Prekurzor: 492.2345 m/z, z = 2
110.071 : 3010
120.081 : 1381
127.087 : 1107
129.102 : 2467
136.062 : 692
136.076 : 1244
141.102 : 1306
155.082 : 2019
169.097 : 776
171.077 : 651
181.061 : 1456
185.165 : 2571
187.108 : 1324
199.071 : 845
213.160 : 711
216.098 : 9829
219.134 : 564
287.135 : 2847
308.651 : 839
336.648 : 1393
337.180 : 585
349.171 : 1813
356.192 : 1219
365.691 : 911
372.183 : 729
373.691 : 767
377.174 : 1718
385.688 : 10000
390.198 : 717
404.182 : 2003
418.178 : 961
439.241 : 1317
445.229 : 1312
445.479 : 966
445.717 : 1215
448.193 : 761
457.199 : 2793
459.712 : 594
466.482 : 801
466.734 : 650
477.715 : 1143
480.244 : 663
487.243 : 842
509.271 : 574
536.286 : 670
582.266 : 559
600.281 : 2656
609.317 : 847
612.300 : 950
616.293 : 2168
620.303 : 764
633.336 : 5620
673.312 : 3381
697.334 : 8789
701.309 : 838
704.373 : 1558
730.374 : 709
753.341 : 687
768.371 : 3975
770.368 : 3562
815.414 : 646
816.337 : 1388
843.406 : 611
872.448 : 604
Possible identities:
1) SQAPPM(+15.99)HSL - high, 99%
Modified residues: oxidation on M6 | Chemical formula: C41H66N12O14S | Calculated monoisotopic mass: 982.4542 Da | Bond coverage: 5 of 8 | From protein: Cortactin-binding protein 2 (CTTNBP2, Q8WZ74) | Protein positions: 420-428 | Protein's organism: Homo sapiens
Peak assignments:
mz,ion
110.071,imm(H)
199.071,b2-NH3+
216.098,b2+
219.134,y2+
287.135,b3+
349.171,y6++
356.192,y3+
418.178,b8-NH3++
536.286,y5-CH4SO+
582.266,y5-H2O+
600.281,y5+
633.336,y6-CH4SO+
697.334,y6+
704.373,y7-CH4SO+
768.371,y7+

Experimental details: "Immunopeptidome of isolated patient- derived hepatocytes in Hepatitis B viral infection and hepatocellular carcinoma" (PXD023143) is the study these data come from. The specimen is from Homo sapiens. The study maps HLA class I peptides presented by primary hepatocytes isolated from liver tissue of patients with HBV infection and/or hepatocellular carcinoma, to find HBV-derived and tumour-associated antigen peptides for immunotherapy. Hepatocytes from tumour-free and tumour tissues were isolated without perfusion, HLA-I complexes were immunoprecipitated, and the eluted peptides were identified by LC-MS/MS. The sample: extract: HLA-I bound peptides (immunoprecipitation). The peptides went into the measurement without being digested by a protease. Spectra were recorded on Orbitrap Fusion Lumos using HCD fragmentation.